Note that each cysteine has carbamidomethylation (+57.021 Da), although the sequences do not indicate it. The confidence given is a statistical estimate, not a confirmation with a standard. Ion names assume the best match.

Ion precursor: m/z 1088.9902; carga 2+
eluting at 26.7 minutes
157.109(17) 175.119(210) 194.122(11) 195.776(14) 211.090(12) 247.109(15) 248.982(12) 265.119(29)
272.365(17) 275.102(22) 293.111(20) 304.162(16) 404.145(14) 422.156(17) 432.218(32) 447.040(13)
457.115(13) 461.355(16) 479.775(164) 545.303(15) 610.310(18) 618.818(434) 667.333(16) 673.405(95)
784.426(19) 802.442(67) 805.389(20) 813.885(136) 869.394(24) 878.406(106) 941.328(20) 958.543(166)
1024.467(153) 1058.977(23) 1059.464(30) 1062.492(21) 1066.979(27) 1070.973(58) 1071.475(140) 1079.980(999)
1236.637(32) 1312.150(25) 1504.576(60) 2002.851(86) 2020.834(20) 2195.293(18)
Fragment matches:
157.109 → y1-H2O
175.119 → y1
265.119 → a2
275.102 → b2-H2O
293.111 → b2
304.162 → y2
404.145 → b3-H2O
422.156 → b3
432.218 → y3
545.303 → y4
610.310 → y9-NH3^2
618.818 → y9^2
667.333 → y10-H2O^2
673.405 → y5
784.426 → y6-H2O
802.442 → y6
805.389 → y13-NH3^2
813.885 → y13^2
869.394 → y14-H2O^2
878.406 → y14^2
941.328 → b8
958.543 → y7
1024.467 → y16^2
1079.980 → parent-H2O^2
1236.637 → y9
1504.576 → b12
2002.851 → b16
Hits:
#1 EYEESTSDYDREKLQER (confidence 0.99)
Modifications: none | Molecular formula: C90H137N25O38 | Observed mass: 2175.966 Da | Stretches of unproven order: S5-D8, Y9-D10

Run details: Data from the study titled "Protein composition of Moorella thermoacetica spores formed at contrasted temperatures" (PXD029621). The material is from Moorella thermoacetica ATCC 39073. Conditions of this sample: strain: ATCC 39073; material: spores; treatment: sporulation at 55 °C; medium: meat liver agar; extract: total spore protein extract. Protease used: trypsin. Instrument: Exactive Plus, HCD.